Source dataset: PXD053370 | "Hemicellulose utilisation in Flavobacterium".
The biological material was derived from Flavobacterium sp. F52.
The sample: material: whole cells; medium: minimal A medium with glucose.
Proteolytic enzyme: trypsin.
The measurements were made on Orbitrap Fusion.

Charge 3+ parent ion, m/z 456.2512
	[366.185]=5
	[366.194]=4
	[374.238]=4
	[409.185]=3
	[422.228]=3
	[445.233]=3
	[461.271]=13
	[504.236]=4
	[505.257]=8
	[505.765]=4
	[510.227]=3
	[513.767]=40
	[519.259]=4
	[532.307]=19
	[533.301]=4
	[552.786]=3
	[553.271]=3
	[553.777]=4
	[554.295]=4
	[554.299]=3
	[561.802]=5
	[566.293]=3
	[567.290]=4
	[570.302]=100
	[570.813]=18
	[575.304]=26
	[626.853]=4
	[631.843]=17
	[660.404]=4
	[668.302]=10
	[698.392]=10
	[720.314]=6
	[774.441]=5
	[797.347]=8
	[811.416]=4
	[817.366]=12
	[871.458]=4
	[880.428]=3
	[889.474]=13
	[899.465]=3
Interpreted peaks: [(374.24, "y3"), (461.27, "y4"), (532.31, "y5"), (660.40, "y6"), (774.44, "y7"), (889.47, "y8"), (445.23, "y8++"), (513.77, "y9++"), (570.30, "y10++"), (626.85, "y11++"), (871.46, "y8-H2O"), (505.26, "y9-NH3++"), (561.80, "y10-NH3++")]
Putative peptide: NIIHDNKASNLK - confident, 99%
Modifications: none | Elemental formula: C58H99N19O19 | Calculated mass: 1365.7365 Da | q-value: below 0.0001 | Residues whose order the peaks leave open: N10-K12